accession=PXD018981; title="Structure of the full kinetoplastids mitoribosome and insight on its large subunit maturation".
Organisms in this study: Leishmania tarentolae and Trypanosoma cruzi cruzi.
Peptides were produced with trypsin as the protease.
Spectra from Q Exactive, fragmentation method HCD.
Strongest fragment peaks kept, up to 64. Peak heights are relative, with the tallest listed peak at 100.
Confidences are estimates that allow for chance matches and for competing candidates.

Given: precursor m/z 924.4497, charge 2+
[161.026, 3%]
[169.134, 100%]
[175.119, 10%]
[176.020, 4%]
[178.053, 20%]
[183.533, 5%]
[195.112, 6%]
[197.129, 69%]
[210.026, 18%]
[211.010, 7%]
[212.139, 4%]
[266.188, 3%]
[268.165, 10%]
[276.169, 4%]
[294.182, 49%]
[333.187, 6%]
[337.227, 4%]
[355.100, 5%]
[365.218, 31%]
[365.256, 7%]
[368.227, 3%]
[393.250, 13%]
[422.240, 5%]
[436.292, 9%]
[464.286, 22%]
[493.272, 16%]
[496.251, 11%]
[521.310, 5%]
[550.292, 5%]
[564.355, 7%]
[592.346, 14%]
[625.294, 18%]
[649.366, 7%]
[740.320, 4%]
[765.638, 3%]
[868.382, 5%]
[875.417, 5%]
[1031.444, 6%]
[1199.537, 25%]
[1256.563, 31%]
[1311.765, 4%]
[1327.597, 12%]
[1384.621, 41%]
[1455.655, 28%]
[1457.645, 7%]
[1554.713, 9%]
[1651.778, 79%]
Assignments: a2 at 169.134 | y1 at 175.119 | internal PP at 195.112 | b2 at 197.129 | a3 at 266.188 | internal PVA at 268.165 | y2 at 276.169 | b3 at 294.182 | y3 at 333.187 | internal PPVA at 365.218 | a4 at 365.256 | b4 at 393.250 | internal PPVAG at 422.240 | a5 at 436.292 | b5 at 464.286 | y4 at 496.251 | b6 at 521.310 | a7 at 564.355 | b7 at 592.346 | y5 at 625.294 | b8 at 649.366 | y6 at 740.320 | y7 at 868.382 | y8 at 1031.444 | y10 at 1199.537 | y11 at 1256.563 | y12 at 1327.597 | y13 at 1384.621 | y14 at 1455.655 | y15 at 1554.713 | y16 at 1651.778
Best match: VPPVAGAGPAYQDEYGTR (confidence 0.99)
Monoisotopic mass: 1846.8850 Da
Intensity explained: 85%
Bond coverage: 15 of 17
Protein match: Uncharacterized protein (LtaPh_0508800, A0A640K953)
Position in protein: 116-133
Taxon: Leishmania tarentolae
Neutral mass: 1846.885 Da
Order taken from the database: V1-P2, P9-A10